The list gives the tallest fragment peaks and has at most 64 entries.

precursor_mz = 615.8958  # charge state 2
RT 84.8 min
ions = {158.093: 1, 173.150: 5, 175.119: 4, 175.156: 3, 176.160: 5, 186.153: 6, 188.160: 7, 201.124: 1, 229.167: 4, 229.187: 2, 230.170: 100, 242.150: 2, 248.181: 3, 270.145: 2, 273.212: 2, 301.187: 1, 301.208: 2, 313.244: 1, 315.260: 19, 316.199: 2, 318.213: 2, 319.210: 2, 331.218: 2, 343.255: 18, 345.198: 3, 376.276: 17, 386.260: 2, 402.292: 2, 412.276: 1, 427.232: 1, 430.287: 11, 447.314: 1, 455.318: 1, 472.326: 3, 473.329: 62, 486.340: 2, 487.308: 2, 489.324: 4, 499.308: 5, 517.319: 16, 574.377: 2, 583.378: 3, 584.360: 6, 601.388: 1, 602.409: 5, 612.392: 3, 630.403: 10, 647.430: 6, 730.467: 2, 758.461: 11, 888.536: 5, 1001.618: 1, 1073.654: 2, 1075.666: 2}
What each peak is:
* 376.276 = y_1
* 473.329 = y_2
* 601.388 = y_3
* 888.536 = y_6
* 343.255 = b_1
* 430.287 = b_2
* 517.319 = b_3
* 630.403 = b_4
* 758.461 = b_5
* 455.318 = y_2-18
* 583.378 = y_3-18
* 584.360 = y_3-17
* 412.276 = b_2-18
* 499.308 = b_3-18
* 612.392 = b_4-18
* 315.260 = a_1
* 402.292 = a_2
* 489.324 = a_3
* 602.409 = a_4
* 730.467 = a_5
* 201.124 = internal-SL
* 242.150 = internal-LQ
* 230.170 = tag ion
Suggested sequence: (tmt)-ISSLQPK(tmt), 0.99
Calculated mass: 1229.7749 Da | Precursor mass error: +1.7 ppm | Explained intensity: 78% | Backbone bonds with an ion: 6 of 6 | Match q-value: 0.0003 | Neutral mass: 1229.777 Da | Residues whose order the peaks leave open: none

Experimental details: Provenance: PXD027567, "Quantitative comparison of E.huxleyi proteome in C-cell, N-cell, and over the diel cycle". Species: Emiliania huxleyi. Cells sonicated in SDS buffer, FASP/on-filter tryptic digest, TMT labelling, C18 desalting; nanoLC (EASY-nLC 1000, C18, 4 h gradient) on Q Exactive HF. The digesting enzyme was trypsin. Fragmentation by HCD; spectra measured on Q Exactive HF.